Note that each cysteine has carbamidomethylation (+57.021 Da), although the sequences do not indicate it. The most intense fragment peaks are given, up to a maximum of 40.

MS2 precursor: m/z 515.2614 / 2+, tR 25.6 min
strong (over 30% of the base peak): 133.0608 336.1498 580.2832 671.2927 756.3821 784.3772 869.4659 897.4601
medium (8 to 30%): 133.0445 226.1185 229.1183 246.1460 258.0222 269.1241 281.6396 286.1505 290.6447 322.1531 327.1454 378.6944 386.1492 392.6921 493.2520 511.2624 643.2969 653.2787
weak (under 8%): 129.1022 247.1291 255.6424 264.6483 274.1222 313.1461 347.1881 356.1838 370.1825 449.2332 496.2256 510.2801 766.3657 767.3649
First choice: ERPQCILN (confidence 0.98)
Molecular formula: C42H72N14O14S; Share of listed intensity explained: 83%; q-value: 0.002; Observed mass: 1028.508 Da; Termini: one end was not made by the enzyme; Order not shown by the fragments: E1-R2, P3-Q4
Fragment assignments:
* 133.0608 = y1
* 784.3772 = b6
* 756.3821 = a6
* 671.2927 = b5
* 897.4601 = b7
* 869.4659 = a7
* 336.1498 = b5²⁺
* 246.1460 = y2
* 269.1241 = b2-NH3
* 511.2624 = b4
* 286.1505 = b2
* 643.2969 = a5
* 133.0445 = imm C(cam)
* 493.2520 = b4-H2O
* 229.1183 = y2-NH3
* 386.1492 = int(PQC)
* 392.6921 = b6²⁺
* 327.1454 = b5-H2O²⁺
* 653.2787 = b5-H2O
* 226.1185 = int(PQ)
* 449.2332 = b7²⁺
* 274.1222 = int(CI)
* 247.1291 = b4-H2O²⁺
* 767.3649 = b6-H2O M+1
* 766.3657 = b6-H2O

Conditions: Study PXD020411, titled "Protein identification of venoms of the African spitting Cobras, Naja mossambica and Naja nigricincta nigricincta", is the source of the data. Organisms in this study: Naja mossambica and Naja nigricincta nigricincta. Sample conditions: material: venom; extract: unstained SDS-PAGE, in-gel trypsin digestion; method: DDA re-run with precursor exclusion list. Digested with trypsin.